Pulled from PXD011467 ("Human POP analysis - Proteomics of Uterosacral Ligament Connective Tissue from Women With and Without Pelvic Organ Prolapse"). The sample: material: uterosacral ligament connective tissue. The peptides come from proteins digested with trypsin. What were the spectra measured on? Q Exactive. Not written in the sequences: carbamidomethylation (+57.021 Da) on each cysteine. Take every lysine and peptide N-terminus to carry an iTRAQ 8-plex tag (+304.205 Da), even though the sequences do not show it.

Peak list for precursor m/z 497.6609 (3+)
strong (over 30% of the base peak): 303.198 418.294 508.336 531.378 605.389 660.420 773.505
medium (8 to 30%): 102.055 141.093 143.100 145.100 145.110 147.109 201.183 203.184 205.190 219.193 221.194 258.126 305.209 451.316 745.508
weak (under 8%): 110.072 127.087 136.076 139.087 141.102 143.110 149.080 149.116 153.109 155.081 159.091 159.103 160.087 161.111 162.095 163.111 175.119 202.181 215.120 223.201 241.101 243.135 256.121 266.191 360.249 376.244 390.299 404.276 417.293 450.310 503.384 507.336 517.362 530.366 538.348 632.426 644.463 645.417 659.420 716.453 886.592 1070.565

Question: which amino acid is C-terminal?
K, that is, lysine.

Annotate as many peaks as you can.
451.316 y(1) +K
508.336 y(2) +G
605.389 y(3) +P
303.198 y(3)++
418.294 b(1) +L
531.378 b(2) +L
660.420 b(3) +E
773.505 b(4) +L
886.592 b(5) +L
390.299 a(1)
503.384 a(2)
632.426 a(3)
745.508 a(4)
127.087 internal PG-CO
155.081 internal PG
243.135 internal LE
102.055 imm(E)
305.209 whole tag

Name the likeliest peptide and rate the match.
* LLELLPGK (confidence 0.99)

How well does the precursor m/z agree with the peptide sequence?
Theoretical m/z = 497.6637, thus error = -5.7 ppm.

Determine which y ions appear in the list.
y1, y2 and y3.